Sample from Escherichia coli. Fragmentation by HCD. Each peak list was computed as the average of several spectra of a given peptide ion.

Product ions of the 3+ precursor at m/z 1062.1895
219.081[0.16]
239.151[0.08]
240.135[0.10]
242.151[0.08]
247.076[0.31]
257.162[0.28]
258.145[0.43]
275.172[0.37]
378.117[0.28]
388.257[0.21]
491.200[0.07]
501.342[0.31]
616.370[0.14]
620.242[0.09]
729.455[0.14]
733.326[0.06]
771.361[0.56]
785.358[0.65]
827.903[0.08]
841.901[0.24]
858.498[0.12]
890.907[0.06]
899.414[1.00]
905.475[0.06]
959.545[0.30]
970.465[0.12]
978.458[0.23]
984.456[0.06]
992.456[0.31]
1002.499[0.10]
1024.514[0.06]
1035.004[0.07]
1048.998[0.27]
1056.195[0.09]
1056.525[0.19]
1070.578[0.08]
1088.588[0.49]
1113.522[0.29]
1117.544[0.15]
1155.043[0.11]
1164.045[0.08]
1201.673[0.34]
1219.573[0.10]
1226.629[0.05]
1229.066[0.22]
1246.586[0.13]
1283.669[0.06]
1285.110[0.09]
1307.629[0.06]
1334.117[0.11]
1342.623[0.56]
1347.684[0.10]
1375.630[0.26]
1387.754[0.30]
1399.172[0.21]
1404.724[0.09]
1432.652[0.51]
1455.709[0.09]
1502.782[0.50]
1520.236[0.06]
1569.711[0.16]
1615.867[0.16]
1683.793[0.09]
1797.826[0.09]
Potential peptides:
  DMMIEILRDEEGHIDWLETELDLIQK (confidence 0.99)
PTMs: none
Elemental formula: C139H222N34O47S2
Calculated monoisotopic mass: 3183.5468 Da
Fragment matches: b15^2 (899.414) | b13^2 (785.358) | b22^2 (1342.623) | b12 (1432.652) | y12 (1502.782) | y9 (1088.588) | y2-NH3 (258.145) | y2 (275.172) | y10 (1201.673) | b2 (247.076) | y4 (501.342) | b16^2 (992.456) | y8 (959.545) | y11 (1387.754) | b18^2 (1113.522) | b3 (378.117) | y2-H2O (257.162) | b17^2 (1048.998) | b11 (1375.630) | b14^2 (841.901) | y3 (388.257) | b23^2 (1399.172) | parent-NH3^3 (1056.525) | a2 (219.081) | y13 (1615.867) | b13 (1569.711) | b9 (1117.544) | y5 (616.370) | y6 (729.455) | b10 (1246.586) | y7 (858.498) | b22-NH3^2 (1334.117) | b19-H2O^2 (1155.043) | y22^2 (1347.684) | b24^2 (1455.709) | b5 (620.242) | b15 (1797.826) | parent-H2O^3 (1056.195) | b21^2 (1285.110) | int(IQ) (242.151) | b19^2 (1164.045) | y9-H2O (1070.578) | b4 (491.200) | b15-NH3^2 (890.907) | b6 (733.326) | y15^2 (905.475) | y20^2 (1226.629)